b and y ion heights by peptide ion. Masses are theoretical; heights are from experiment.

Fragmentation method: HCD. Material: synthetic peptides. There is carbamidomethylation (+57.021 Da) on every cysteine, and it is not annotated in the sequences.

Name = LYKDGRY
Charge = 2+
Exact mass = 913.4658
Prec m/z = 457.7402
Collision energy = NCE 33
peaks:
182.081 2 y(1)
277.155 5 b(2)
319.666 23 y(5)^2
395.204 51 y(3)
401.198 27 y(6)^2
510.231 67 y(4)
520.277 1 b(4)
638.326 100 y(5)
801.389 40 y(6)

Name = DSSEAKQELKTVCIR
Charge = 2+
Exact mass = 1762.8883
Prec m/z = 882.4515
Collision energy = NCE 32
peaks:
175.119 30 y(1)
203.066 6 b(2)
288.203 7 y(2)
290.098 7 b(3)
419.141 26 b(4)
448.234 25 y(3)
490.178 24 b(5)
547.302 20 y(4)
573.819 9 y(9)^2
618.273 7 b(6)
637.866 42 y(10)^2
648.350 61 y(5)
673.385 43 y(11)^2
737.906 14 y(12)^2
746.332 25 b(7)
776.445 58 y(6)
781.422 22 y(13)^2
824.938 47 y(14)^2
875.374 18 b(8)
889.529 67 y(7)
988.458 11 b(9)
1018.571 72 y(8)
1116.553 4 b(10)
1146.630 100 y(9)
1274.725 31 y(10)
1345.762 11 y(11)

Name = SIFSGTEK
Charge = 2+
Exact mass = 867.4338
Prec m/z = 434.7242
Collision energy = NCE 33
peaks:
147.113 12 y(1)
201.123 20 b(2)
276.155 15 y(2)
377.203 9 y(3)
434.225 23 y(4)
435.224 4 b(4)
521.257 43 y(5)
668.325 100 y(6)

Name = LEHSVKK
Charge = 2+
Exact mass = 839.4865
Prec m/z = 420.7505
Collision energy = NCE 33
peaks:
147.113 100 y(1)
243.134 26 b(2)
275.208 44 y(2)
299.687 89 y(5)^2
347.698 2 b(6)^2
364.208 22 y(6)^2
374.276 22 y(3)
380.193 46 b(3)
461.308 76 y(4)
467.225 32 b(4)
566.293 13 b(5)
598.367 93 y(5)
727.410 40 y(6)

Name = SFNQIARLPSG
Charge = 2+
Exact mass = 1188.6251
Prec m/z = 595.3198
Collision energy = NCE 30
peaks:
163.071 2 y(2)
235.108 21 b(2)
260.124 57 y(3)
349.151 9 b(3)
373.208 10 y(4)
409.219 7 b(7)^2
465.761 2 b(8)^2
477.209 20 b(4)
478.270 3 y(9)^2
514.288 2 b(9)^2
529.309 22 y(5)
557.804 1 b(10)^2
590.293 6 b(5)
600.346 100 y(6)
713.430 65 y(7)
817.432 20 b(7)
841.489 25 y(8)
930.516 30 b(8)
955.532 33 y(9)

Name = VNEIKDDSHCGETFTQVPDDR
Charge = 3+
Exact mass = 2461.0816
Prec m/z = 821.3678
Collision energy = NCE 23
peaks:
175.119 18 y(1)
214.119 20 b(2)
290.146 65 y(2)
343.161 38 b(3)
456.245 15 b(4)
502.226 100 y(4)
519.746 12 b(9)^2
599.761 28 b(10)^2
601.294 36 y(5)
628.272 5 b(11)^2
692.794 59 b(12)^2
699.367 7 b(6)
712.809 10 y(12)^2
729.353 28 y(6)
743.317 30 b(13)^2
781.339 5 y(13)^2
814.394 23 b(7)
816.852 27 b(14)^2
824.855 35 y(14)^2
830.400 55 y(7)
867.375 17 b(15)^2
882.368 5 y(15)^2
931.405 35 b(16)^2
939.882 20 y(16)^2
977.469 28 y(8)
980.939 58 b(17)^2
1003.929 38 y(17)^2
1038.485 14 b(9)
1060.471 18 y(18)^2
1078.516 27 y(9)
1086.979 28 b(19)^2
1124.992 17 y(19)^2
1144.492 7 b(20)^2
1264.580 21 y(11)
1424.611 12 y(12)

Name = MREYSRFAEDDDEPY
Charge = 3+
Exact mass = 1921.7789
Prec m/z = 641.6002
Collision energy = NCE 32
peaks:
182.081 7 y(1)
279.134 86 y(2)
288.149 1 b(2)
412.198 2 b(6)^2
521.250 2 b(8)^2
585.772 5 b(9)^2
643.285 17 b(10)^2
700.799 19 b(11)^2
758.312 100 b(12)^2
822.833 83 b(13)^2

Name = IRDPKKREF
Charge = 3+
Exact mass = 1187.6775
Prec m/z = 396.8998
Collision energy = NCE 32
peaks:
166.086 1 y(1)
270.192 9 b(2)
354.214 8 y(5)^2
385.219 100 b(3)
402.740 49 y(6)^2
451.230 7 y(3)
579.325 56 y(4)
707.420 51 y(5)

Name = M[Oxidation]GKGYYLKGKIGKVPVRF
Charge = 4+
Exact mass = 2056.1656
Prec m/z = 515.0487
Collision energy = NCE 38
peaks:
166.086 5 y(1)
205.064 2 b(2)
249.162 2 y(6)^3
259.658 25 y(4)^2
322.187 4 y(2)
333.159 2 b(3)
390.181 1 b(4)
421.256 11 y(3)
458.292 1 y(8)^2
480.939 3 b(13)^3
513.962 2 b(14)^3
518.309 100 y(4)
550.851 6 y(10)^2
553.244 5 b(5)
575.679 1 y(15)^3
614.898 8 y(11)^2
617.377 13 y(5)
618.377 5 y(16)^3
671.440 2 y(12)^2
716.307 6 b(6)
745.472 2 y(6)
802.493 10 y(7)
829.391 2 b(7)
915.577 4 y(8)
1100.694 2 y(10)

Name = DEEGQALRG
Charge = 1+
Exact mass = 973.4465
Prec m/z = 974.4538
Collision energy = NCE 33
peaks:
232.140 5 y(2)
245.077 13 b(2)
345.224 7 y(3)
374.119 14 b(3)
416.262 6 y(4)
431.141 9 b(4)
544.320 3 y(5)
559.199 13 b(5)
601.342 62 y(6)
630.237 23 b(6)
730.384 41 y(7)
743.321 5 b(7)
859.427 100 y(8)
899.422 13 b(8)

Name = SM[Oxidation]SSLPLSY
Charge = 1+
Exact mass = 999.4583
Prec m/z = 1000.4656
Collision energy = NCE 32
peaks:
182.081 6 y(1)
235.075 58 b(2)
269.113 36 y(2)
322.107 23 b(3)
382.197 11 y(3)
409.139 16 b(4)
479.250 100 y(4)
522.223 6 b(5)
592.334 7 y(5)
619.276 3 b(6)

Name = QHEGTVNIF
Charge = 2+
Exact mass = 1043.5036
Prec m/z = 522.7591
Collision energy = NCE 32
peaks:
166.086 78 y(1)
266.125 9 b(2)
277.122 6 b(5)^2
279.170 17 y(2)
383.678 8 b(7)^2
395.167 10 b(3)
553.237 28 b(5)
652.305 32 b(6)
766.348 100 b(7)
879.432 13 b(8)

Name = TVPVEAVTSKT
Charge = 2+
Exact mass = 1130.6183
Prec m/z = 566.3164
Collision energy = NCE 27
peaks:
120.066 2 y(1)
201.123 12 b(2)
436.240 3 y(4)
466.258 100 y(9)^2
535.309 2 y(5)
597.324 3 b(6)
606.346 3 y(6)
735.388 13 y(7)
834.457 4 y(8)
931.509 38 y(9)

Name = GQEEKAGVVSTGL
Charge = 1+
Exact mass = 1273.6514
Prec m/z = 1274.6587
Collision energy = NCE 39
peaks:
132.102 1 y(1)
186.087 100 b(2)
189.123 3 y(2)
290.171 2 y(3)
315.130 61 b(3)
444.173 19 b(4)
572.267 11 b(5)
643.305 30 b(6)
700.326 20 b(7)
799.394 9 b(8)
831.493 2 y(9)